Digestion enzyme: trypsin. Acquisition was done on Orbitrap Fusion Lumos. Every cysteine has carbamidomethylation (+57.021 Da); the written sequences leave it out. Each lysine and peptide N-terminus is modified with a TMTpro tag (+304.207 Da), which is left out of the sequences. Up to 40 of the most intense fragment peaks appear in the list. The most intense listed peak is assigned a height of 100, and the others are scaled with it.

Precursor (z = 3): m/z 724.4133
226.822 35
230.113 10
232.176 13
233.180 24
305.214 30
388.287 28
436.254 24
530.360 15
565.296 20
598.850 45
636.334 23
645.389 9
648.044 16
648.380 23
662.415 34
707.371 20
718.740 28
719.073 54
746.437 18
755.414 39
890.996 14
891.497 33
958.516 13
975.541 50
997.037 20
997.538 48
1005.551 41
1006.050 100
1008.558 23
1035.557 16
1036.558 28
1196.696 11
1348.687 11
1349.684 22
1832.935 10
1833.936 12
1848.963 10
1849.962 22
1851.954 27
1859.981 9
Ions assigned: y2+ 230.113; y3+ 662.415; y6+ 975.541; b1+ 436.254; b2+ 565.296; b3+ 636.334; b4+ 707.371; b6+ 1196.696; b6++ 598.850; b9++ 755.414; y3-NH3+ 645.389; y6-NH3+ 958.516; prec-NH3+++ 718.740; int. KPTD 746.437; intact tag 305.214; prec-NH3+++ 13C 719.073
Putative IDs:
1. MEAAGKPTDKPN (confidence 99%)
Modifications: only the fixed ones; Elemental formula: C76[13C]21H162N18[15N]6O28S; Calculated mass: 2170.2238 Da; Precursor error: -2.6 ppm; Matched intensity: 42%; Precursor neutral mass: 2170.218 Da; Peptide ends: one end was not made by the enzyme; Residues the ladder does not order: G5-K6, P7-D9, P11-N12